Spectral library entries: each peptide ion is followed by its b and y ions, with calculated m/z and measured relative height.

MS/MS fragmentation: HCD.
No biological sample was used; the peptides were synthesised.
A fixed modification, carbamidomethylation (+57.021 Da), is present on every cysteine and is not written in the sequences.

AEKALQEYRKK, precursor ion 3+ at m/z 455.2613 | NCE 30
147.113 9 y1
201.087 23 b2
275.208 3 y2
297.690 12 y4++
329.182 6 b3
400.219 10 b4
426.240 13 y6++
431.309 3 y3
482.782 17 y7++
513.303 9 b5
518.301 66 y8++
582.348 100 y9++
594.372 13 y4
609.336 6 b10++
646.870 16 y10++
723.415 17 y5
851.473 10 y6
964.557 7 y7
1035.595 6 y8

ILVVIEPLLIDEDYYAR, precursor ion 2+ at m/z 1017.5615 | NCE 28
175.119 2 y1
227.175 52 b2
246.156 3 y2
326.244 76 b3
409.219 3 y3
425.312 63 b4
538.396 18 b5
572.283 11 y4
667.439 20 b6
684.346 17 y11++
687.310 4 y5
748.867 3 y12++
764.492 3 b7
816.352 9 y6
877.576 4 b8
931.379 19 y7
990.660 2 b9
1044.463 20 y8
1157.547 10 y9
1270.631 4 y10
1367.684 100 y11
1496.727 27 y12
1609.811 13 y13
1708.879 4 y14

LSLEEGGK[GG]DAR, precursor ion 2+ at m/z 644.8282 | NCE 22
175.119 8 y1
201.123 17 b2
246.156 40 y2
314.207 5 b3
361.183 11 y3
423.707 2 y7++
443.250 25 b4
488.228 14 y8++
544.770 100 y9++
572.293 17 b5
588.286 61 y10++
603.321 5 y4
629.314 5 b6
660.342 20 y5
717.364 85 y6
846.406 86 y7
928.473 9 b8
975.449 64 y8
1043.500 36 b9
1088.533 17 y9
1114.537 4 b10
1175.565 7 y10

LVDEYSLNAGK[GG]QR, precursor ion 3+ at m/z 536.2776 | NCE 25
175.119 9 y1
213.160 37 b2
301.672 4 y4++
303.178 13 y2
328.187 8 b3
337.191 8 y5++
394.212 4 y6++
457.229 4 b4
494.270 12 y8++
545.315 8 y3
575.802 30 y9++
602.337 52 y4
640.323 10 y10++
673.374 31 y5
697.837 100 y11++
707.325 6 b6
747.371 20 y12++
787.417 51 y6
900.501 15 y7
987.533 21 y8
1150.596 5 y9

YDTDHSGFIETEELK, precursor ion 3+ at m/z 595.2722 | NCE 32
147.113 44 y1
260.197 71 y2
279.098 25 b2
360.135 20 b6++
380.145 3 b3
389.239 17 y3
462.180 3 b8++
518.282 19 y4
619.330 66 y5
632.231 7 b5
645.322 18 y11++
702.836 4 y12++
748.372 88 y6
753.360 20 y13++
810.873 100 y14++
819.352 18 b14++
861.456 24 y7
923.353 64 b8
1036.437 11 b9
1065.546 12 y9
1152.578 15 y10
1165.480 3 b10

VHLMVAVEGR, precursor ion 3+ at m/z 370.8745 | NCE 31
175.119 24 y1
230.629 3 y4++
232.140 62 y2
237.135 54 b2
350.219 99 b3
361.183 100 y3
460.251 57 y4
481.259 41 b4
531.289 33 y5
580.328 22 b5
630.357 3 y6
651.365 13 b6
761.397 1 y7

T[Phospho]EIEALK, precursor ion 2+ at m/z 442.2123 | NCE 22
147.113 11 y1
260.197 6 y2
287.184 2 y5++
331.234 10 y3
351.705 16 y6++
460.277 24 y4
573.361 92 y5
702.403 100 y6

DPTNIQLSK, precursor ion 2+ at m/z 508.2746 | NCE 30
147.113 34 y1
213.087 43 b2
234.145 64 y2
314.135 26 b3
347.229 54 y3
351.711 2 y6++
402.235 3 y7++
428.178 18 b4
450.761 83 y8++
475.287 56 y4
541.262 16 b5
588.372 53 y5
669.320 8 b6
702.414 89 y6
782.404 4 b7
803.462 100 y7
900.515 5 y8

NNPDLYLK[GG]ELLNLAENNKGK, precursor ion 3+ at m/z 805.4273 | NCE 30
147.113 1 y1
204.134 4 y2
229.093 37 b2
332.229 3 y3
380.701 2 y7++
437.243 3 y8++
441.173 3 b4
446.272 2 y4
494.265 5 y9++
550.807 4 y10++
554.257 2 b5
560.315 7 y5
607.349 3 y11++
671.870 3 y12++
689.358 12 y6
717.320 2 b6
760.395 26 y7
771.402 3 b12++
792.939 9 y13++
830.404 1 b7
849.481 11 y14++
873.479 10 y8
931.013 21 y15++
987.522 33 y9
1045.068 8 y17++
1093.594 100 y18++
1100.606 10 y10
1213.690 4 y11
1342.733 3 y12
1427.753 1 b11
1584.870 2 y13

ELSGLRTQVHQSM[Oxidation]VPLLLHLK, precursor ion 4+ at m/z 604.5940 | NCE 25
243.134 16 b2
397.256 12 y3
417.284 88 y7++
495.249 12 b13+++
510.340 24 y4
528.272 8 b14+++
623.424 52 y5
696.070 8 y18+++
719.393 8 b19+++
725.081 80 y19+++
736.508 24 y6
742.370 48 b13++
757.420 8 b7
762.775 4 y20+++
791.904 72 b14++
833.561 100 y7
896.972 8 b16++